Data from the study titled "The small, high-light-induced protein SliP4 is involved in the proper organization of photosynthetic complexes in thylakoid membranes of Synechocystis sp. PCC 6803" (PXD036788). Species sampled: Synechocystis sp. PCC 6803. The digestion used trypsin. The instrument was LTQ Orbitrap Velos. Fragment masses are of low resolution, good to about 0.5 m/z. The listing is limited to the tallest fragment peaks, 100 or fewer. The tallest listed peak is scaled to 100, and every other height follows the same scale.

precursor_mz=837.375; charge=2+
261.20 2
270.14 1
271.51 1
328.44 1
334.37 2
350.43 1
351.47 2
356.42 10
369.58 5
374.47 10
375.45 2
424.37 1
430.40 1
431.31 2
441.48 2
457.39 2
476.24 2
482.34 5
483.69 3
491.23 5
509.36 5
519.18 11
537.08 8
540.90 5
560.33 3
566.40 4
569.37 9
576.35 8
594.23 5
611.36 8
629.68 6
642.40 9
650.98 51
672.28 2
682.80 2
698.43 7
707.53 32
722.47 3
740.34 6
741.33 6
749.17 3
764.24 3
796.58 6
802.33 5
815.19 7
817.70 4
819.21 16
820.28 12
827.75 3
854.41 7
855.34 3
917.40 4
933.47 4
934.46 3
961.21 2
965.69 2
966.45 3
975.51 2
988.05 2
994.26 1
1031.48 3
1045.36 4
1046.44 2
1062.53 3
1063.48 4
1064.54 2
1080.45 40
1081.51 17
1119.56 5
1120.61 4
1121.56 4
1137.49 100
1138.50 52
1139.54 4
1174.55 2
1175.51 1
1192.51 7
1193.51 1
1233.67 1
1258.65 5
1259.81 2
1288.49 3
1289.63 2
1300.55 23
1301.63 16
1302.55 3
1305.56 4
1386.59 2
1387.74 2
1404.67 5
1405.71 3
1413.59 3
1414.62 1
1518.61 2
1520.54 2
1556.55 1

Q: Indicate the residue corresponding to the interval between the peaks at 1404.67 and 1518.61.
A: The gap comes to 113.94. The residue that fits is asparagine (N), residue mass 114.04.

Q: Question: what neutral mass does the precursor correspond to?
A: 1672.735 Da, the result of (m/z minus 1.00728) times 2.

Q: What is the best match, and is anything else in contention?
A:
1) EMLYGPENEELVNH (confidence 0.99)

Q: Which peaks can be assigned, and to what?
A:
| m/z | ion |
|---|---|
| 261.20 | b2+ |
| 270.14 | y2+ |
| 482.34 | y4+ |
| 509.36 | a4+ |
| 519.18 | b4-H2O+ |
| 537.08 | b4+ |
| 540.90 | y9++ |
| 569.37 | y10++ |
| 576.35 | b5-H2O+ |
| 611.36 | y5+ |
| 650.98 | y11++ |
| 707.53 | y12++ |
| 740.34 | y6+ |
| 802.33 | b7-H2O+ |
| 854.41 | y7+ |
| 855.34 | y7+ isotope |
| 917.40 | b8-NH3+ |
| 966.45 | y8-NH3+ |
| 1045.36 | b9-H2O+ |
| 1062.53 | y9-H2O+ |
| 1080.45 | y9+ |
| 1081.51 | y9+ isotope |
| 1119.56 | y10-H2O+ |
| 1120.61 | y10-H2O+ isotope |
| 1137.49 | y10+ |
| 1138.50 | y10+ isotope |
| 1174.55 | b10-H2O+ |
| 1192.51 | b10+ |
| 1193.51 | b10+ isotope |
| 1288.49 | b11-NH3+ |
| 1289.63 | b11-NH3+ isotope |
| 1300.55 | y11+ |
| 1301.63 | y11+ isotope |
| 1305.56 | b11+ |
| 1386.59 | b12-H2O+ |
| 1387.74 | b12-H2O+ isotope |
| 1404.67 | b12+ |
| 1405.71 | b12+ isotope |
| 1413.59 | y12+ |
| 1414.62 | y12+ isotope |
| 1518.61 | b13+ |

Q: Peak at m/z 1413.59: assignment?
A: The ion y12+ accounts for m/z 1413.59: the last 12 residues (LYGPENEELVNH), charge 1+.

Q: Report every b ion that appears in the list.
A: b2, b4, b10, b11, b12 and b13.

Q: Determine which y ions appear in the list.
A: y2, y4, y5, y6, y7, y9, y10, y11 and y12.